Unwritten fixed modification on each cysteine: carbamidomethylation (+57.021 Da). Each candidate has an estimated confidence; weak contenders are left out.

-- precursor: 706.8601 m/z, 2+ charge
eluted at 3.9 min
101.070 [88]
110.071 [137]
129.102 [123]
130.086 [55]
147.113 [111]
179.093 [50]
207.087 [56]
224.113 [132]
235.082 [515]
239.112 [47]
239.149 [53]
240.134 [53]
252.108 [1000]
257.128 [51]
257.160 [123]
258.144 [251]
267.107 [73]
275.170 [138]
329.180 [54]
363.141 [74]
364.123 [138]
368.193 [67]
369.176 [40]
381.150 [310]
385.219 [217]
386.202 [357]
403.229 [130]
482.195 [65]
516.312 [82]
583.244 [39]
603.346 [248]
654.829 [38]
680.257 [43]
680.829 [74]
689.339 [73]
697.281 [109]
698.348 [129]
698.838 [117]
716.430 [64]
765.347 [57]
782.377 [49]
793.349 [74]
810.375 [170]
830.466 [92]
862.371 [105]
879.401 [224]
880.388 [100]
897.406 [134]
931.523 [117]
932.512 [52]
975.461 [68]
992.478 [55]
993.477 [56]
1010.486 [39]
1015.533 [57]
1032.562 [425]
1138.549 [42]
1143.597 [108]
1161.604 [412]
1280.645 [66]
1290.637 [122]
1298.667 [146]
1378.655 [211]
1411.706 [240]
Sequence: NHETTNLSIQQK
Confidence: very high, 99%
Competing matches: -
Molecular formula: C58H97N19O22 | Calculated mass: 1411.7056 Da | Precursor error: +0.1 ppm | Intensity explained: 83% | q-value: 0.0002 | Neutral mass: 1411.706 Da | Order not shown by the fragments: none
Annotation: 147.113 (y1), 275.170 (y2), 403.229 (y3), 516.312 (y4), 603.346 (y5), 716.430 (y6), 830.466 (y7), 931.523 (y8), 1032.562 (y9), 1161.604 (y10), 1298.667 (y11), 252.108 (b2), 381.150 (b3), 482.195 (b4), 583.244 (b5), 697.281 (b6), 810.375 (b7), 897.406 (b8), 1010.486 (b9), 1138.549 (b10), 129.102 (y1-18), 130.086 (y1-17), 257.160 (y2-18), 258.144 (y2-17), 385.219 (y3-18), 386.202 (y3-17), 1015.533 (y9-17), 1143.597 (y10-18), 1280.645 (y11-18), 235.082 (b2-17), 363.141 (b3-18), 364.123 (b3-17), 680.257 (b6-17), 793.349 (b7-17), 879.401 (b8-18), 880.388 (b8-17), 992.478 (b9-18), 993.477 (b9-17), 224.113 (a2), 782.377 (a7), 698.348 (precursor-17^2), 239.112 (internal-HE-28), 267.107 (internal-HE), 329.180 (internal-TNL), 101.070 (imm Q), 110.071 (imm H)

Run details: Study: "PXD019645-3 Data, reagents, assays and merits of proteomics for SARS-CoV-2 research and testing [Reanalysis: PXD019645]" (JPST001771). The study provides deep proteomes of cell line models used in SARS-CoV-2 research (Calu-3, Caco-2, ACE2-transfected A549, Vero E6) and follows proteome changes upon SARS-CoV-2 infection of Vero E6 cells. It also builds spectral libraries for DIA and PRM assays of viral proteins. Cell lysates digested, peptides fractionated into many fractions (possibly stable isotope labelled), analysed by LC-MS/MS on an Orbitrap Fusion Lumos; reanalysed with MaxQuant. Recorded for this sample: material: cells. The proteins had been digested by trypsin. Instrument: Orbitrap Fusion Lumos.